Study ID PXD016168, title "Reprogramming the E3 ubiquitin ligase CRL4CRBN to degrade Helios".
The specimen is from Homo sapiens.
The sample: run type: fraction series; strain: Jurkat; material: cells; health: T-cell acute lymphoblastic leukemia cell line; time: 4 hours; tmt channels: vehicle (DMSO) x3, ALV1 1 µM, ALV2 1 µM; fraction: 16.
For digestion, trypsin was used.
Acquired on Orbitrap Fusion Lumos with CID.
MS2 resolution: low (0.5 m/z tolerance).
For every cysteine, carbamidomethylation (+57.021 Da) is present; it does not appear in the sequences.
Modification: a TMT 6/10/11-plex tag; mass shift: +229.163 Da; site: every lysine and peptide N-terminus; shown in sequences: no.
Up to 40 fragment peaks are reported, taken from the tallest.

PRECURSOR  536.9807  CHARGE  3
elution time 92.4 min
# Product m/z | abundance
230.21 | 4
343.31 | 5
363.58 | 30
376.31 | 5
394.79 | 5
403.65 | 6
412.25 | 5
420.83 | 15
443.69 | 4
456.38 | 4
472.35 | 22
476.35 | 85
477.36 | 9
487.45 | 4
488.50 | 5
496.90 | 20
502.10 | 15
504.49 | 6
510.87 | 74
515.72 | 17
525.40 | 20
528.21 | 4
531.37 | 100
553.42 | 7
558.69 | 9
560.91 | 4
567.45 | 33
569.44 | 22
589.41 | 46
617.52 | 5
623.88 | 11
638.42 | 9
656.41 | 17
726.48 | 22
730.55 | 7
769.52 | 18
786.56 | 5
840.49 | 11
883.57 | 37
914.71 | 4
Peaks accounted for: y4 476.35, y5 589.41, y6 726.48, y6^2 363.58, y7 840.49, y7^2 420.83, b1 343.31, b2 472.35, b3 569.44, b4 656.41, b5 769.52, b6 883.57, b7^2 510.87, b8^2 567.45, b9^2 623.88, b4-H2O 638.42, b7-H2O^2 502.10, p-H2O^3 531.37
Peptide candidates: {"IEPSINHILSTR": "firm"}
Elemental formula: C68[13C]4H122N19[15N]O21
Monoisotopic mass: 1607.9198 Da
Precursor error: +0.3 ppm
Protein: Mitotic checkpoint serine/threonine-protein kinase BUB1 beta (BUB1B, O60566)
Location: 358-369
Taxon: Homo sapiens
Measured neutral mass: 1607.920 Da